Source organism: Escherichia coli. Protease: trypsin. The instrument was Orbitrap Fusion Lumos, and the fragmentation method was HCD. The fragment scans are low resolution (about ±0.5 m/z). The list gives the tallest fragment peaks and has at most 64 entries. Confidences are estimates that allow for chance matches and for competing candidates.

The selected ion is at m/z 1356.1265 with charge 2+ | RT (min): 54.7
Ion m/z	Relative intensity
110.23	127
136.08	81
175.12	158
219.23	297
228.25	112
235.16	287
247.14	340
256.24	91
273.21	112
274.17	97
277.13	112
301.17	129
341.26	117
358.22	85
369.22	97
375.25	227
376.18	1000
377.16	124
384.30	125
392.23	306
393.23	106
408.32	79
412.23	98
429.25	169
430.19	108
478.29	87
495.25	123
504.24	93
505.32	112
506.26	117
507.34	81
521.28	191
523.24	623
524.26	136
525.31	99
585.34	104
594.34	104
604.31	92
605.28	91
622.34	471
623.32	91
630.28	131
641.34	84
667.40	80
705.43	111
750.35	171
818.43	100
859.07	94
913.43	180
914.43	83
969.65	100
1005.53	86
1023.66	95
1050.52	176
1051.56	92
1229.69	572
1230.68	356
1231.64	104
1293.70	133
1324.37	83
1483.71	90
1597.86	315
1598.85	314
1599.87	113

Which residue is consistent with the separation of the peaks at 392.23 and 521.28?
The distance between the peaks is 129.05, which fits the residue mass of glutamate (E), 129.04.

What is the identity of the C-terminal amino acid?
R, arginine.

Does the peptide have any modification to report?
Yes, this peptide has oxidation on M19 and carbamidomethylation on C23.

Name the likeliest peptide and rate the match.
DMEFVQYHPTGLPGSGILM[+15.9949]TEGC[+57.0215]R
Conf.: 90%

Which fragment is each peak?
376.18 is b3, 523.24 is b4, 622.34 is y5 or b5, 247.14 is b2, 392.23 is y3, 219.23 is a2, 375.25 is y3-NH3, 521.28 is y4, 913.43 is b7, 1050.52 is b8, 750.35 is b6, 175.12 is y1, 524.26 is b4 iso1, 1293.70 is y12, 110.23 is imm. H, 377.16 is b3 iso1, 495.25 is a4, 506.26 is b4-NH3, 505.32 is b4-H2O, 393.23 is y3 iso1, 594.34 is a5, 859.07 is b16++, 504.24 is y4-NH3, 1051.56 is b8 iso1, 604.31 is b5-H2O or y5-H2O, 358.22 is b3-H2O, 914.43 is b7 iso1, 136.08 is imm. Y

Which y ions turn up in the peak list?
y1, y3, y4 and y12.

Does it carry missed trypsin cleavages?
No.